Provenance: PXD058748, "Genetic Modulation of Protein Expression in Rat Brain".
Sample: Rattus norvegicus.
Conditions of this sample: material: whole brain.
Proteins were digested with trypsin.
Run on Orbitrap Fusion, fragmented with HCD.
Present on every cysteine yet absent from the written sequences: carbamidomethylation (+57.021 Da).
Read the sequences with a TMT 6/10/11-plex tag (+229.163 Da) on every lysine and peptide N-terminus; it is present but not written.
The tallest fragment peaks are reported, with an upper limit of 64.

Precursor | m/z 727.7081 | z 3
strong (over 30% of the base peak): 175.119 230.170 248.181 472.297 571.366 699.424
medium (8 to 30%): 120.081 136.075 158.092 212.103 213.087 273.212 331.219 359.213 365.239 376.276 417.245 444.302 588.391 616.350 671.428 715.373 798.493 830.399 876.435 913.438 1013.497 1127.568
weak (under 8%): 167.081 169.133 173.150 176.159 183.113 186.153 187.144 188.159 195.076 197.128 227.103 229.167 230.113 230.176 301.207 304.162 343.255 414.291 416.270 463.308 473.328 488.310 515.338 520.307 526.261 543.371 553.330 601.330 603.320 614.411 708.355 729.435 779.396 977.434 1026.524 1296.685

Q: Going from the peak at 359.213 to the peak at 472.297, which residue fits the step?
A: Between the peaks lies a gap of 113.084, matching leucine or isoleucine (L/I), for which the residue mass is 113.084.

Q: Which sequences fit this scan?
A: ELVQVQTLM[Oxidation]DNM[Oxidation]TLER - 0.99

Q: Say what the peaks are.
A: 158.092 (y1-NH3) | 175.119 (y1) | 230.170 (intact tag) | 304.162 (y2) | 331.219 (a1) | 359.213 (b1) | 417.245 (y3) | 444.302 (a2) | 472.297 (b2) | 543.371 (a3) | 571.366 (b3) | 601.330 (y5-CH4SO) | 671.428 (a4) | 699.424 (b4) | 715.373 (y6-CH4SO) | 798.493 (b5) | 830.399 (y7-CH4SO) | 977.434 (y8-CH4SO)

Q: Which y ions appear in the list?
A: y1, y2 and y3.

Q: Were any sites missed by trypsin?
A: There are none.